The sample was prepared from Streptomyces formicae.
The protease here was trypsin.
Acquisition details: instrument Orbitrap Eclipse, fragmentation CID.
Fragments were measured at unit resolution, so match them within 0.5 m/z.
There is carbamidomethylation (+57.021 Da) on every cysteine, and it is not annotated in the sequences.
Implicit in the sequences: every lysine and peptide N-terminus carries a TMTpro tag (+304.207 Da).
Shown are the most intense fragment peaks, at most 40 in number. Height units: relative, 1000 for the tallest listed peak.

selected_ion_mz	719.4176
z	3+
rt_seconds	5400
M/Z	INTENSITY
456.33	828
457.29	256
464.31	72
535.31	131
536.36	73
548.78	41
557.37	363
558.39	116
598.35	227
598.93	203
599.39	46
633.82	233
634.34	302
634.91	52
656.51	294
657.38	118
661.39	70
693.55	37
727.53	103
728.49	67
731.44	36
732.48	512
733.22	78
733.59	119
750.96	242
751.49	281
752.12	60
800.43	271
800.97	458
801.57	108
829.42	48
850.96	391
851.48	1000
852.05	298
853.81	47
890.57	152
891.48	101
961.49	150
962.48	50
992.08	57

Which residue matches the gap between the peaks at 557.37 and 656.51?
The match is valine (V): gap 99.14, residue mass 99.07.

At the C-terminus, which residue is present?
Arginine, i.e. R.

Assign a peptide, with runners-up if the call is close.
AGEVAPGPLVAYAVTPALR 99%

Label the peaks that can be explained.
456.33 y4
457.29 y4 iso1
548.78 b9++
557.37 y5
558.39 y5 iso1
598.35 b10++
634.34 b11++
656.51 y6
657.38 y6 iso1
661.39 b4
727.53 y7
732.48 b5
750.96 b13++
800.43 b14++
829.42 b6
851.48 b15++
890.57 y8
891.48 y8 iso1
961.49 y9
962.48 y9 iso1

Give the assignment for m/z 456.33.
Identity of m/z 456.33: y4 - the last 4 residues (PALR), charge 1+.

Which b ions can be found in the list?
b4, b5, b6, b9, b10, b11, b13, b14 and b15.